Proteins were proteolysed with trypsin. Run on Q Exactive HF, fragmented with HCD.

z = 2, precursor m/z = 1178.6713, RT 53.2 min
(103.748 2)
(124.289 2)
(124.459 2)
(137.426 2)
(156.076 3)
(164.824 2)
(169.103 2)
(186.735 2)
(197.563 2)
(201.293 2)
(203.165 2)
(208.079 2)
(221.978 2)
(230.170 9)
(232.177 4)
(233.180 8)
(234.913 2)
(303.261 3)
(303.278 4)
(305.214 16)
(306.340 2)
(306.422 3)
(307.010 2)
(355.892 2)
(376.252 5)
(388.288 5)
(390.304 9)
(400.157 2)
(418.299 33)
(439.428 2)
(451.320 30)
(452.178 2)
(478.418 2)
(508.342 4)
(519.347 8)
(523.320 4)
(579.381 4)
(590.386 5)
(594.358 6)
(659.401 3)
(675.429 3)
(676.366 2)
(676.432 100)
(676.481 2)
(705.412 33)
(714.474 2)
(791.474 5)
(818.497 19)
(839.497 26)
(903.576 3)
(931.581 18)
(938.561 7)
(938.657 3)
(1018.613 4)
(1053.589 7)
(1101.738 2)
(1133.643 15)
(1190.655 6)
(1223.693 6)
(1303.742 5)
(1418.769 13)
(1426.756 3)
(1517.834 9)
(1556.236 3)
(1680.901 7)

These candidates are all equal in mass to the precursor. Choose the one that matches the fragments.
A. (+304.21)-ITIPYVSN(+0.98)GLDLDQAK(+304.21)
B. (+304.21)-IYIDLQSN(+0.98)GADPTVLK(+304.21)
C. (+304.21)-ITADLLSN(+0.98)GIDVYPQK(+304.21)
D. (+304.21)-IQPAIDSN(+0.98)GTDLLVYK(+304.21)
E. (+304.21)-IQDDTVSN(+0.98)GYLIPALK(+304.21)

Answer: C

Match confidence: 99%
Marked peaks: 451.320 y1 +K(+304.21), 579.381 y2 +Q, 676.432 y3 +P, 839.497 y4 +Y, 938.561 y5 +V, 1053.589 y6 +D, 1223.693 y8 +GI, 418.299 b1 +(+304.21)-I, 519.347 b2 +T, 590.386 b3 +A, 705.412 b4 +D, 818.497 b5 +L, 931.581 b6 +L, 1018.613 b7 +S, 1133.643 b8 +N(+0.98), 1190.655 b9 +G, 1303.742 b10 +I, 1418.769 b11 +D, 1517.834 b12 +V, 1680.901 b13 +Y, 659.401 y3-NH3, 390.304 a1, 305.214 cleaved tag